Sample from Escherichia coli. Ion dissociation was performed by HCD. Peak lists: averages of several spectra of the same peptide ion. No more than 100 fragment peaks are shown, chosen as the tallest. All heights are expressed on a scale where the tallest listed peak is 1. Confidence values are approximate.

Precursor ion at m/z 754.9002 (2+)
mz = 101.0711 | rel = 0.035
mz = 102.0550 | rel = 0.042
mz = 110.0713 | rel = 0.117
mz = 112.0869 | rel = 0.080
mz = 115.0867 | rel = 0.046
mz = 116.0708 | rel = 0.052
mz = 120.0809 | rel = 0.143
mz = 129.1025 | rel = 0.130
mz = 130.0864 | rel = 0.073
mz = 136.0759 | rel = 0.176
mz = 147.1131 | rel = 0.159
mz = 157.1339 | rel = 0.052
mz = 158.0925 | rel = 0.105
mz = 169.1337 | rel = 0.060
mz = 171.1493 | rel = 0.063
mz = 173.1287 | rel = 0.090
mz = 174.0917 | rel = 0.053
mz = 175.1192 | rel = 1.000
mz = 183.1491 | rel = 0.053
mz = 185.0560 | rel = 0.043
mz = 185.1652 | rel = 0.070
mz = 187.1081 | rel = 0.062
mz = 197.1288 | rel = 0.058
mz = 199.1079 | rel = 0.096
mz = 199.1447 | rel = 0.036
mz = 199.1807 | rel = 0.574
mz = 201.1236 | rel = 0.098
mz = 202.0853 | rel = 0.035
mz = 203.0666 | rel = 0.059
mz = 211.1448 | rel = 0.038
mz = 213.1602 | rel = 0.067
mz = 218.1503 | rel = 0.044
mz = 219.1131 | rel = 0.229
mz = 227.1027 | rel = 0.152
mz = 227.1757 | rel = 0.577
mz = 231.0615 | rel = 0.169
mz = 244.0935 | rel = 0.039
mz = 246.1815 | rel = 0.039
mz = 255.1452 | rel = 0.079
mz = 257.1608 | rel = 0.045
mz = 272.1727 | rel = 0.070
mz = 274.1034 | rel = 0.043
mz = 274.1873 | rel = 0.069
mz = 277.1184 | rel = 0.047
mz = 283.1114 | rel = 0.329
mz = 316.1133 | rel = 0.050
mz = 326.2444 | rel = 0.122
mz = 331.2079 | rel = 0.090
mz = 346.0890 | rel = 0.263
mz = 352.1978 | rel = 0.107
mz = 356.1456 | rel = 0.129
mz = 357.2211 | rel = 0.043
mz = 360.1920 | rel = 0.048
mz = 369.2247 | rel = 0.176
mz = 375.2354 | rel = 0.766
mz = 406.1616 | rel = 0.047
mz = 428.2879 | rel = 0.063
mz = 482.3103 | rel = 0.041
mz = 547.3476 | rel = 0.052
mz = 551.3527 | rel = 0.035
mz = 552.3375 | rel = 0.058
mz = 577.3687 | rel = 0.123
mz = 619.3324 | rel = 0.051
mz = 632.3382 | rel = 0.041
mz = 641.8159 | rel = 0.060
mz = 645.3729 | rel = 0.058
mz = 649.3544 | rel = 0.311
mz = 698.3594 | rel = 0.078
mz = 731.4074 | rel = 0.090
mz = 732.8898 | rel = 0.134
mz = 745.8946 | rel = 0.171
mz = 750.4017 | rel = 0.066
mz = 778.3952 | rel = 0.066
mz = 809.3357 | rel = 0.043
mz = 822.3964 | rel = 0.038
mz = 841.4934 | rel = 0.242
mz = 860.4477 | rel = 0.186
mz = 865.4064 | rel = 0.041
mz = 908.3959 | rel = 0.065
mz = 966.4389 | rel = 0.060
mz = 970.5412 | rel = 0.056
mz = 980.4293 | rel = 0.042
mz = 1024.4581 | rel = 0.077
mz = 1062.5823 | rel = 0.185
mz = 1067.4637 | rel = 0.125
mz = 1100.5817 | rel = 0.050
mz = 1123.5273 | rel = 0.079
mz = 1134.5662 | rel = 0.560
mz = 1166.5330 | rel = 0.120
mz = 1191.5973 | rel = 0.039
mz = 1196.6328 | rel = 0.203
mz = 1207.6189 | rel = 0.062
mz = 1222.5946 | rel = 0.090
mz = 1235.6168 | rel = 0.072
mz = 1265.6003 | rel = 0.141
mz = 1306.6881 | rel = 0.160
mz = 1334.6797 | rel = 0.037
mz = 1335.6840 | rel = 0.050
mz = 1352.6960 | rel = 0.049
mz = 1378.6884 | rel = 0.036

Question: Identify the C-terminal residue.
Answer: R, that is, arginine.

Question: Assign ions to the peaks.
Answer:
y1	175.1192
y2	274.1873
y3	375.2354
y6	632.3382
y7	731.4074
y8	860.4477
y12^2	641.8159
y13^2	698.3594
b2	227.1757
b3	326.2444
b6	649.3544
b7	778.3952
b11	1134.5662
b12	1235.6168
b13	1334.6797
y1-NH3	158.0925
y2-NH3	257.1608
y3-H2O	357.2211
y9-NH3	980.4293
y10-NH3	1067.4637
y11-NH3	1166.5330
y12-NH3	1265.6003
y13-NH3	1378.6884
a2	199.1807
a7	750.4017
a12	1207.6189
a13	1306.6881
precursor-H2O^2	745.8946
int. VV-CO	171.1493
int. TV-CO	173.1287
int. IV-CO	185.1652
int. VS	187.1081
int. VV	199.1447
int. TV	201.1236
int. IV	213.1602
E immonium	102.0550
R-NH3 immonium	112.0869
b13 13C	1335.6840

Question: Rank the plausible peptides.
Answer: IIVVSDEVAADTVR + a sodium ion in place of a proton (+21.982 Da) (site open) (prob. 0.99)

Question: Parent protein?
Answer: PTS system mannose-specific EIIAB component (manX, P69797), residues 191 to 204.

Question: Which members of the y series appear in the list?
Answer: y1, y2, y3, y6, y7, y8, y12 and y13.

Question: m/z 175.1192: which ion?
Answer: Peak m/z 175.1192 -> y1: the last residue (R), charge 1+.